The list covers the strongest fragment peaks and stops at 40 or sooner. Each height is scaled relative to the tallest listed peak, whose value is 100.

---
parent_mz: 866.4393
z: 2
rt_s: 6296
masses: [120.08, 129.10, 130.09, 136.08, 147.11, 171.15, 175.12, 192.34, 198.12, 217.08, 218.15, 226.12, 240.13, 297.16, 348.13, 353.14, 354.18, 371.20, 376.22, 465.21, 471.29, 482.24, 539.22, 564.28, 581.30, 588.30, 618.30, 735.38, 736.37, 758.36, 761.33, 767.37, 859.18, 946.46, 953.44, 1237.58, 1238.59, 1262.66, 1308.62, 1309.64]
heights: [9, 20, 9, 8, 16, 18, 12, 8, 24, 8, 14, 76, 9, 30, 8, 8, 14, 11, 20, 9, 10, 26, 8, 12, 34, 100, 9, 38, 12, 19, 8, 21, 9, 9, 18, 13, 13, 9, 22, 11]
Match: VVPQAGQVW[+31.9898]FPDSAAK
Match confidence: very likely
Alternative assignments: nothing close
PTMs: dioxidation on W9 | Monoisotopic mass: 1730.8628 Da | Precursor error: +0.7 ppm | Backbone bonds with an ion: 9 of 15 | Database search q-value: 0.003
Ions assigned:
mz,ion
147.11,y1
218.15,y2
376.22,y4
588.30,y6
735.38,y7
953.44,y8
1237.58,y11
1308.62,y12
767.37,y14(2+)
129.10,y1-H2O
130.09,y1-NH3
758.36,y14-H2O(2+)
171.15,a2
198.12,internal PQ-CO
226.12,internal PQ
297.16,internal PQA
354.18,internal PQAG
465.21,internal VW[+31.9898]F
482.24,internal PQAGQ
581.30,internal PQAGQV
120.08,Imm-F
1238.59,y11 isotope

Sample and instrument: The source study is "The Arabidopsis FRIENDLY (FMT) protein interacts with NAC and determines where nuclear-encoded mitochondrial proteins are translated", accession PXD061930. The sample was taken from Arabidopsis thaliana. Experimental condition: material: seedlings; time: 8 days growth, 6 h biotin labelling; medium: liquid medium; extract: streptavidin-purified biotinylated proteins, on-bead trypsin digest. Enzyme: trypsin. Mass spectrometer used: Q Exactive Plus.